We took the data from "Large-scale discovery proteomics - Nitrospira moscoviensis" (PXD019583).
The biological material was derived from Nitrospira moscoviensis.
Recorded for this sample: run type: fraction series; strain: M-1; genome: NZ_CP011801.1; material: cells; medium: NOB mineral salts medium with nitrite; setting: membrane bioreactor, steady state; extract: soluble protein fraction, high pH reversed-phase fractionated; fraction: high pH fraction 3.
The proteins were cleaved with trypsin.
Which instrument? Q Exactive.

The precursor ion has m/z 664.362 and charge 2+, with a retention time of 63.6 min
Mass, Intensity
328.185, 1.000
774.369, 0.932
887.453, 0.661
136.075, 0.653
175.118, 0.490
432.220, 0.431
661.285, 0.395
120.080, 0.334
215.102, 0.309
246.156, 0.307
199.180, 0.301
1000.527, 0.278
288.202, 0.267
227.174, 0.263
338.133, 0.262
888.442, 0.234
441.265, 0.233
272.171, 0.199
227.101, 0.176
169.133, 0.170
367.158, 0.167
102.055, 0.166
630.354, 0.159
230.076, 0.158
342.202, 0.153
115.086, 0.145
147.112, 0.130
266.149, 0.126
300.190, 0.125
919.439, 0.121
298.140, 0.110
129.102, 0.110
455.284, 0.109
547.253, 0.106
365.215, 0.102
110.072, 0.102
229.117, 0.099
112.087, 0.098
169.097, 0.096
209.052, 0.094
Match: VDILIINDGEAR
P(correct): 99%
Chemical formula: C57H98N16O20
Theoretical neutral mass: 1326.7143 Da
Matched intensity: 64%
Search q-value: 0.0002
What each peak is: 102.06 Imm-E; 112.09 Imm-R-NH3; 175.12 y(1); 199.18 IL-CO internal; 215.10 b(2); 227.17 IL internal; 229.12 DI internal; 230.08 ND internal; 246.16 y(2); 300.19 a(3); 328.19 b(3); 342.20 DIL internal; 432.22 y(4); 441.27 b(4); 455.28 DILI internal; 547.25 y(5); 661.29 y(6); 774.37 y(7); 887.45 y(8); 1000.53 y(9)